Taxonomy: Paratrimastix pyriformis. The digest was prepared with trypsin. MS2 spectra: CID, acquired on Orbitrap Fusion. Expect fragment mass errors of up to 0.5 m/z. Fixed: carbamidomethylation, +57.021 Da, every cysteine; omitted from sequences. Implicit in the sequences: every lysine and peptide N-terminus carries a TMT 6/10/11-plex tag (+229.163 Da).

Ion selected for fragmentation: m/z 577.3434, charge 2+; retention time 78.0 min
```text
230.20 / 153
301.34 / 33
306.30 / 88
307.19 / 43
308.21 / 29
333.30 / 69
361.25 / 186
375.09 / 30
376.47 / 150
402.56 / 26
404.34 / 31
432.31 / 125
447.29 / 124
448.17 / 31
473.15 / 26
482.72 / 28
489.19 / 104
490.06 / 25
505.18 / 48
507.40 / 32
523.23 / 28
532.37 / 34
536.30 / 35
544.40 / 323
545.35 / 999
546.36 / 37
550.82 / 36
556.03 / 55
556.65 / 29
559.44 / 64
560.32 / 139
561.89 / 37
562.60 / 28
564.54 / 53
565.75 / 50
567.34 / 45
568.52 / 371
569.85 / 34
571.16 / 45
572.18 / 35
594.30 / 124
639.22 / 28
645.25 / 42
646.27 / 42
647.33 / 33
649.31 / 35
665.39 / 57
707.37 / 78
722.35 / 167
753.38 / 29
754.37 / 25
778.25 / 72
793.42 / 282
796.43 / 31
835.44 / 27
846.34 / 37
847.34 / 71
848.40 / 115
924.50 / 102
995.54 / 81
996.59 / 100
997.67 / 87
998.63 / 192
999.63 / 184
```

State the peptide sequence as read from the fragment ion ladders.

Neutral precursor mass: 1152.672 Da, from m/z 577.3434 at charge 2+.

The y series goes from the C-terminus, and its starting value is water plus a proton (19.018):
y1 376.47: +357.45 = K(+229.16)
y2 447.29: +70.82 = A
y3 594.30: +147.01 = F
y4 665.39: +71.09 = A
y5 722.35: +56.96 = G
y6 793.42: +71.07 = A
Delta (MH+ - last y): 360.26 = M with the terminal +229.16

b ladder, starting at 1.007 for a proton, read from the N-terminus:
b1 361.25: +360.24 = M with the terminal +229.16
b2 432.31: +71.06 = A
b3 489.19: +56.88 = G
b4 560.32: +71.13 = A
b5 707.37: +147.05 = F
b6 778.25: +70.88 = A
Last b -> MH+ - H2O (whole peptide): 357.42 = K(+229.16)

Spectrum assigned to MAGAFAK (calc. 1152.673 Da).

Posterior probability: 99%
Assignments: y1 = 376.47; y2 = 447.29; y3 = 594.30; y4 = 665.39; y5 = 722.35; y6 = 793.42; b1 = 361.25; b2 = 432.31; b3 = 489.19; b4 = 560.32; b5 = 707.37; b6 = 778.25; a2 = 404.34; precursor-18(2+) = 568.52; y2 isotope = 448.17; b3 isotope = 490.06